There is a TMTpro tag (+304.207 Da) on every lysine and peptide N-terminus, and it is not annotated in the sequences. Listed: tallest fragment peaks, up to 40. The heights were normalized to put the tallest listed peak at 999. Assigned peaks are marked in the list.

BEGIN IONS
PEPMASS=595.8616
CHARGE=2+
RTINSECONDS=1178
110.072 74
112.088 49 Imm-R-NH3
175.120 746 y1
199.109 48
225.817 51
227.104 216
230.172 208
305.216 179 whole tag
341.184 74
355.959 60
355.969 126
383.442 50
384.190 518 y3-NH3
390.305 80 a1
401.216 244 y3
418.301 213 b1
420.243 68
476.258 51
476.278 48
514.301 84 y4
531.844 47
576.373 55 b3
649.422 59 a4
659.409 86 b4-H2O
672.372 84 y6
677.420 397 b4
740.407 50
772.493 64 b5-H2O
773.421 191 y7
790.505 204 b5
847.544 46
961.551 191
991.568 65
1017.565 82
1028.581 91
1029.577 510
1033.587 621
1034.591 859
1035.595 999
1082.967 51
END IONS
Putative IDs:
1. ITGTIPER [confident]
Mods: only the fixed ones; Monoisotopic mass: 1189.6991 Da; Precursor mass error: +8.0 ppm; Intensity explained: 41%; Backbone bonds with an ion: 6 of 7; Protein match: Kinesin-like protein KIF13A (Kif13a, Q9EQW7); Position in protein: 830-837; Residues whose order the peaks leave open: P6-E7

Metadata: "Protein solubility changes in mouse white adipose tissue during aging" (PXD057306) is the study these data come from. This sample is of Mus musculus origin. Digestion was done with trypsin. Peptides were fragmented with HCD and the spectra were recorded on Q Exactive HF.